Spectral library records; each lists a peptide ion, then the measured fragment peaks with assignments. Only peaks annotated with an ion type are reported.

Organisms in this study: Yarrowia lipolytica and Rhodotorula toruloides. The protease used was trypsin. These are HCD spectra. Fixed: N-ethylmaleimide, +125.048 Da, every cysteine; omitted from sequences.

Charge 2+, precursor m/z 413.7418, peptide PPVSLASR
167.118[0.043] [a2]
169.133[0.320] [PV-CO internal]
175.118[0.064] [y1]
195.112[0.044] [b2]
197.128[0.162] [PV internal]
284.161[0.028] [PVS internal]
294.181[0.043] [b3]
333.186[0.073] [y3]
356.208[0.028] [y7-H2O++]
365.216[0.684] [y7++]
404.738[0.026] [parent-H2O++]
446.271[0.061] [y4]
533.304[0.712] [y5]
614.367[0.022] [y6-H2O]
632.372[0.351] [y6]
729.424[1.000] [y7]
Match confidence: confident